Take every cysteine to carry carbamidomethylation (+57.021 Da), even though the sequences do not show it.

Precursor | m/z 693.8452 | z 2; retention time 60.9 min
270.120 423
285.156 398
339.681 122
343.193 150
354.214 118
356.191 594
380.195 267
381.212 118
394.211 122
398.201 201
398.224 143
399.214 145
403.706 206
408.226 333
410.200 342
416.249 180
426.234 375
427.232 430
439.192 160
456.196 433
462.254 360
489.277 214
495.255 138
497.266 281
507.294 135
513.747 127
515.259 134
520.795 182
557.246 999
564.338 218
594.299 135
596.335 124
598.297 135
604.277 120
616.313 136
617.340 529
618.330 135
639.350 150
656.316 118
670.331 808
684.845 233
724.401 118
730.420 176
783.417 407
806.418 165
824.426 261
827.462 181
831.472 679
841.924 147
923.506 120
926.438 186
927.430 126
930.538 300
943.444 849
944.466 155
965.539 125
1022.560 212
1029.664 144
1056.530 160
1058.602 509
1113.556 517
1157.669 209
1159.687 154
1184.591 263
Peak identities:
  270.120 y3 +GGH
  456.196 y4 +W
  557.246 y5 +T
  670.331 y6 +L
  783.417 y7 +L
  943.444 y8 +C
  1056.530 y9 +L
  1113.556 y10 +G
  1184.591 y11 +A
  604.277 b6
  426.234 b5-H2O
  684.845 prec-H2O^2+
Call: TTAGLCLLTWGGH
Match probability: 99%
Modified residues: only the fixed ones
Chemical formula: C61H95N17O18S
Theoretical neutral mass: 1385.6762 Da
Bond coverage: 9 of 12
Protein: Acylglycerol kinase, mitochondrial (AGK, Q53H12)
Position in protein: 15-27
Species: Homo sapiens
Precursor neutral mass: 1385.676 Da
Termini: one end was not made by the enzyme

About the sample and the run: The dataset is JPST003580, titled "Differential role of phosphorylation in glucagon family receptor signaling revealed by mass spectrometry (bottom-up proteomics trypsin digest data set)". Biological source: Homo sapiens. Sample conditions: strain: FreeStyle 293-F; material: cells; treatment: biotinylated GCGR agonist; dose: 1 µM; time: 10 min. Digested with trypsin.